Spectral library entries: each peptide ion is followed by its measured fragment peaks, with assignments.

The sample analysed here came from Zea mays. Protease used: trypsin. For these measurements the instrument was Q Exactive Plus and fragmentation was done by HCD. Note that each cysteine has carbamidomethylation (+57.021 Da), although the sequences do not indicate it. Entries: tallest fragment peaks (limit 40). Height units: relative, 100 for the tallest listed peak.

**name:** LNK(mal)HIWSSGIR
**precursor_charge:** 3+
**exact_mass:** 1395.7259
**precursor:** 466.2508
Peak;m/z;intensity;ion
1;955.514;29;y8
2;828.444;10;
3;818.455;54;y7
4;705.371;100;y6
5;620.324;10;
6;568.306;11;
7;563.312;11;
8;535.301;27;
9;519.290;87;y5
10;507.307;16;
11;478.262;20;y8++
12;433.086;10;
13;432.259;28;y4
14;422.217;20;
15;405.188;10;
16;404.204;16;
17;398.241;10;
18;368.162;41;
19;366.156;51;
20;363.026;14;
21;345.227;11;y3
22;338.161;10;
23;322.128;11;
24;308.173;19;
25;285.157;17;
26;251.151;11;HI internal
27;224.129;32;
28;223.155;12;HI-CO internal
29;217.633;20;
30;212.165;14;
31;183.113;13;
32;175.120;35;y1
33;159.092;44;imm W
34;141.103;11;
35;136.076;13;
36;130.066;20;
37;129.103;17;
38;126.092;41;
39;120.081;18;
40;110.072;46;imm H
Reliability: firm, 99%

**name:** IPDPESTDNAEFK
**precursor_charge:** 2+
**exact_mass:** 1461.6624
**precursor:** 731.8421
Peak;m/z;intensity;ion
1;1349.580;12;y12
2;1252.535;30;y11
3;1139.504;16;
4;1137.515;99;y10
5;1040.451;22;b10
6;911.412;48;y8
7;824.369;14;y7
8;723.340;11;y6
9;715.379;10;
10;714.367;15;
11;710.842;14;
12;709.842;12;
13;696.315;12;
14;693.754;10;
15;675.298;30;y12++
16;608.303;15;y5
17;569.257;96;y10++
18;326.172;28;b3
19;304.344;9;
20;304.307;12;
21;304.114;14;STD internal
22;294.183;34;y2
23;227.104;28;PE internal
24;213.088;100;PD internal
25;211.145;12;b2
26;199.109;20;PE-CO internal
27;185.093;37;PD-CO internal
28;183.150;25;a2
29;175.120;28;
30;155.082;11;
31;147.113;37;y1
32;143.119;10;
33;141.102;9;
34;136.077;57;
35;130.087;20;y1-NH3
36;129.103;60;y1-H2O
37;126.092;21;
38;120.082;39;imm F
39;110.072;46;
40;102.056;15;imm E
Reliability: firm, 99%

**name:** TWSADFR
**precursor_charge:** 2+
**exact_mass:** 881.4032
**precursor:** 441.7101
Peak;m/z;intensity;ion
1;781.361;5;y6
2;768.714;5;
3;742.699;50;
4;741.701;5;
5;630.575;22;
6;629.573;13;
7;603.562;10;
8;595.286;82;y5
9;508.254;5;y4
10;491.439;4;
11;437.218;4;y3
12;424.220;15;
13;420.189;4;y3-NH3
14;385.360;7;
15;322.189;100;y2
16;305.163;8;y2-NH3
17;288.135;14;b2
18;274.104;5;SAD internal
19;263.140;6;
20;260.140;59;a2
21;217.113;12;
22;187.087;23;
23;175.120;19;y1
24;159.092;13;imm W
25;159.077;4;SA internal
26;158.095;5;y1-NH3
27;147.113;5;
28;140.144;100;
29;136.076;9;
30;132.082;28;
31;130.087;6;
32;130.066;21;
33;129.103;16;
34;129.067;37;
35;126.092;8;
36;120.081;15;imm F
37;112.077;4;
38;110.072;13;
39;102.056;6;
40;101.072;5;
Reliability: firm, 99%

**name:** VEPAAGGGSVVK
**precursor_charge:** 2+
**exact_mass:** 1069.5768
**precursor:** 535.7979
Peak;m/z;intensity;ion
1;842.477;41;y10
2;745.424;46;y9
3;696.369;6;
4;678.363;5;
5;674.387;70;y8
6;603.349;31;y7
7;597.302;8;
8;579.289;9;
9;546.330;6;y6
10;503.107;5;
11;498.232;8;
12;421.742;56;y10++
13;415.039;31;
14;411.200;5;PAAGGG internal
15;359.030;15;
16;344.978;11;
17;299.063;100;
18;281.052;9;
19;246.182;8;y2
20;240.135;15;PAA internal
21;239.096;10;
22;229.119;23;b2
23;227.103;8;EP internal
24;226.156;19;
25;201.124;43;a2
26;199.109;9;EP-CO internal
27;175.120;8;
28;169.098;43;PA internal
29;167.056;26;
30;149.045;5;
31;147.113;16;y1
32;141.103;35;PA-CO internal
33;136.076;8;
34;130.087;9;y1-NH3
35;129.103;47;y1-H2O
36;126.092;9;
37;120.081;6;
38;115.087;8;
39;110.072;13;
40;102.056;8;imm E
Reliability: firm, 99%

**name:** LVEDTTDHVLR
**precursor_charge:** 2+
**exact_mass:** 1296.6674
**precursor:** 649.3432
Peak;m/z;intensity;ion
1;1085.528;80;y9
2;1067.519;16;y9-H2O
3;956.485;34;y8
4;841.458;26;y7
5;740.408;19;y6
6;712.414;20;
7;705.071;17;
8;704.905;30;
9;704.740;19;
10;697.396;28;
11;697.227;16;
12;695.400;18;
13;693.404;18;
14;689.886;16;
15;687.893;21;
16;685.896;29;
17;685.731;25;
18;678.389;34;
19;675.550;17;
20;670.877;15;
21;669.723;15;
22;534.261;15;y9-H2O++
23;524.333;34;y4
24;472.170;48;
25;415.148;46;
26;344.110;57;
27;269.126;18;
28;231.062;31;
29;229.083;26;
30;217.137;16;
31;213.161;38;b2
32;212.104;39;
33;185.166;100;a2
34;175.120;26;y1
35;155.082;52;
36;129.103;21;
37;129.066;17;
38;127.087;46;
39;115.087;14;
40;114.056;29;
Reliability: firm, 99%

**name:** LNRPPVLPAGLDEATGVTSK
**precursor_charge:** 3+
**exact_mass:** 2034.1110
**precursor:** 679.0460
Peak;m/z;intensity;ion
1;1246.627;12;y13 isotope
2;1245.642;21;y13
3;1148.576;18;y12
4;1077.548;30;y11
5;1015.611;25;b10
6;907.441;40;y9
7;902.481;13;
8;856.343;27;
9;806.810;78;
10;806.307;40;
11;803.405;19;
12;792.392;16;
13;790.497;100;b7
14;762.501;39;a7
15;704.335;31;
16;677.413;50;b6
17;663.373;25;y7
18;649.421;18;a6
19;623.322;32;y13++
20;592.333;25;y6
21;563.245;63;
22;541.342;13;
23;491.287;12;y5
24;475.264;22;
25;454.231;18;y9++
26;384.235;17;b3
27;345.215;22;
28;339.206;17;b6++
29;335.194;26;y3
30;226.119;26;PAG internal
31;216.967;20;
32;175.120;24;
33;169.098;24;PA internal
34;147.114;25;y1
35;141.103;23;PA-CO internal
36;136.076;29;
37;129.103;35;y1-H2O
38;126.092;24;
39;120.081;40;
40;110.072;18;
Reliability: firm, 99%